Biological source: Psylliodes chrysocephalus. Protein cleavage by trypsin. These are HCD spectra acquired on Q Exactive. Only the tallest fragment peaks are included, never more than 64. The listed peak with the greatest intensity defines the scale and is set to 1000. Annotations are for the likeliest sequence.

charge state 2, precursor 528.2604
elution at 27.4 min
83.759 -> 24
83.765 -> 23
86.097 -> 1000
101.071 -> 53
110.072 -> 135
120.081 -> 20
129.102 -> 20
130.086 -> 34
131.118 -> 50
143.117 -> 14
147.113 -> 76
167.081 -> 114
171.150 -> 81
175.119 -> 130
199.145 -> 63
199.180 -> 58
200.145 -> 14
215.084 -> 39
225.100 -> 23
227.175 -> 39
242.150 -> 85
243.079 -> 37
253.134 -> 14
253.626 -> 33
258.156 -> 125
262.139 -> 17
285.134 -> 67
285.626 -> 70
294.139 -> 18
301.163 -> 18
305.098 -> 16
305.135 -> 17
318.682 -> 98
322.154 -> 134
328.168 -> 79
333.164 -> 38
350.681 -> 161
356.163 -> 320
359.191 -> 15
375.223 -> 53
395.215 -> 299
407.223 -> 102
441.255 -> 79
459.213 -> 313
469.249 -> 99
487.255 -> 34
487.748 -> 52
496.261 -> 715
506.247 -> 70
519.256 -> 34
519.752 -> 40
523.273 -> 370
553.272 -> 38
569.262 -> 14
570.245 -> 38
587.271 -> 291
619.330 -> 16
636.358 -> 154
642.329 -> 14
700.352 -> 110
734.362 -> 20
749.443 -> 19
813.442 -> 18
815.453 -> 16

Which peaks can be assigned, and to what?
y1 +R 175.119 | y2 +M[Oxidation] 322.154 | y3 +H 459.213 | y4 +Q 587.271 | y4(2+) 294.139 | y5 +L 700.352 | y5(2+) 350.681 | y6 +L 813.442 | y6(2+) 407.223 | b2 +[Gln->pyro-Glu]-QM 243.079 | b3 +L 356.163 | b4 +L 469.249 | b6 +QH 734.362 | y2-CH4SO 258.156 | y3-CH4SO 395.215 | y4-CH4SO 523.273 | y4-H2O 569.262 | y4-NH3 570.245 | y4-CH4SO(2+) 262.139 | y4-NH3(2+) 285.626 | y5-CH4SO 636.358 | y5-CH4SO(2+) 318.682 | y6-CH4SO 749.443 | y6-CH4SO(2+) 375.223 | a2 215.084 | a3 328.168 | a4 441.255 | precursor-CH4SO(2+) 496.261 | precursor-H2O(2+) 519.256 | precursor-NH3(2+) 519.752 | LL-CO internal 199.180 | LL internal 227.175 | LQ internal 242.150 | Imm-L/I 86.097 | Imm-Q 101.071 | Imm-H 110.072

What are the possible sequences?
{"[Gln->pyro-Glu]-QMLLQHM[Oxidation]R": "very strong, 99%"}